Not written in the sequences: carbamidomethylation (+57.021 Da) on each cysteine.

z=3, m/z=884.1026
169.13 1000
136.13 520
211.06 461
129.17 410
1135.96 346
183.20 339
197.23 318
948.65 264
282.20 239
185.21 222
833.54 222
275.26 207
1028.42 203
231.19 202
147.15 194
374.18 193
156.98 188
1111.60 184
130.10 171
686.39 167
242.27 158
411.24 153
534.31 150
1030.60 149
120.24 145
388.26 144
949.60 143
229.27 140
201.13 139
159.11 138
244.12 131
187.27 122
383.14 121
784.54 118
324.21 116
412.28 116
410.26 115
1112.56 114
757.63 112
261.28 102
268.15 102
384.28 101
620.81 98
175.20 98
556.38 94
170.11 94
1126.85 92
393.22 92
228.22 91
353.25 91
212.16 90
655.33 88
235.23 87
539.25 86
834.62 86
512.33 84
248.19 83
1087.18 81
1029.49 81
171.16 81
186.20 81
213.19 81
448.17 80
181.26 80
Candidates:
  LAPVPLYCSYEDMYDFGQILKK	99%
Chemical formula: C123H184N26O35S2 | Theoretical neutral mass: 2649.2859 Da | Mass error: +0.0 ppm | Bond coverage: 12 of 21 | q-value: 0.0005 | Order not shown by the fragments: L1-A2, Y7-M13, G17-I19
Explained peaks: 136.13 is immonium Y; 129.17 is y1-H2O; 1135.96 is y18^2; 948.65 is y8; 282.20 is b3; 185.21 is b2; 833.54 is y7; 275.26 is y2; 147.15 is y1; 1111.60 is y9; 686.39 is y6; 1030.60 is y16^2; 120.24 is immonium F; 388.26 is y3; 949.60 is y8 iso1; 1112.56 is y9 iso1; 556.38 is y9^2; 353.25 is a4; 834.62 is y7 iso1; 1087.18 is y17^2

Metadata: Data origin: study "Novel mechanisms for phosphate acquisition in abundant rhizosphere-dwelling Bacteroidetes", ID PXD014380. The biological material was derived from Flavobacterium sp. 316. Experimental condition: strain: DSM2064 (UW101); treatment: phosphate replete; dose: 1.4 mM KH2PO4; medium: Minimal A medium with glucose. The digesting enzyme was trypsin. These spectra were measured on Orbitrap Fusion ETD. Expect fragment mass errors of up to 0.5 m/z.